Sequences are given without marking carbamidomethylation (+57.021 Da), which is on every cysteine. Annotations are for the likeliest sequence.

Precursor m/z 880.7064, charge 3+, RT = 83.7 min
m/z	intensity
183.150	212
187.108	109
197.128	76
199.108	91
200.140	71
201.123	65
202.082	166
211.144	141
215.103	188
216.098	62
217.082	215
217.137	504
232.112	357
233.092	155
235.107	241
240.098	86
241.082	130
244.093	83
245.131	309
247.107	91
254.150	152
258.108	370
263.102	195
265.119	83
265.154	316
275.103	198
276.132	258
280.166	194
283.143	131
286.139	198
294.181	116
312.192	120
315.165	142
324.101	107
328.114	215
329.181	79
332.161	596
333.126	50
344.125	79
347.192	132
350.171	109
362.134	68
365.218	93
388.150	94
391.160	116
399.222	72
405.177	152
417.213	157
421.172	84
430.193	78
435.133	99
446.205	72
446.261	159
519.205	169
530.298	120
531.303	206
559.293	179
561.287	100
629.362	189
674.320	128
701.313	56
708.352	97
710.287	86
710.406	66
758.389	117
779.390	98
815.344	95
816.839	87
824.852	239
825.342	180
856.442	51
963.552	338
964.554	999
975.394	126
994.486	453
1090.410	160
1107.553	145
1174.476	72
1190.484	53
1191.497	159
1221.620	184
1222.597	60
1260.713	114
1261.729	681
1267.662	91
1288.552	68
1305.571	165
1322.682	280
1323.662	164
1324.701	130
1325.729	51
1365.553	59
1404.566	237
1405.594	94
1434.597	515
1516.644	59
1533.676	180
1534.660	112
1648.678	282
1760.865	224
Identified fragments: 217.137 [a2] | 245.131 [b2] | 265.154 [y2] | 315.165 [internal SNL] | 332.161 [b3] | 391.160 [internal DFQ] | 405.177 [internal FQE] | 421.172 [internal QEY] | 430.193 [internal SNLD] | 446.205 [b4] | 559.293 [b5] | 674.320 [b6] | 824.852 [b14 2+] | 975.394 [y7-NH3] | 1090.410 [y8-NH3] | 1174.476 [b10-NH3] | 1191.497 [b10] | 1288.552 [b11-NH3] | 1305.571 [b11] | 1434.597 [b12] | 1516.644 [b13-NH3] | 1533.676 [b13] | 1648.678 [b14]
Candidates: {"LMSNLDCNKDNEVDFQEYCVF": "near certain, 99%"}
Mods: only the fixed ones; Formula: C112H166N28O40S3; Mass error: -0.2 ppm; Intensity explained: 28%; Backbone bonds with an ion: 11 of 20; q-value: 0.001; Source protein: Protein S100 (JEQ12_000901, A0A6P3DZN7); Protein positions: 58-78; Taxon: Ovis aries; Precursor neutral mass: 2639.097 Da; Specificity: one end was not made by the enzyme; Order not shown by the fragments: L1-M2, C7-D10, F15-C19, V20-F21

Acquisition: The sample under study is from Ovis aries. Primary lymphatic muscle cells (passages 5-7) lysed in 8 M urea/2% SDS/ammonium bicarbonate, sonicated, reduced, alkylated, trypsin digested; label-free LC-MS/MS on Q Exactive Plus (spectral counting and MS1 area). Experimental condition: material: primary lymphatic muscle cells (cultured); medium: DMEM high glucose with 10% fetal bovine serum; pooling: cells pooled from three sheep by leg of origin. Digestion was done with trypsin.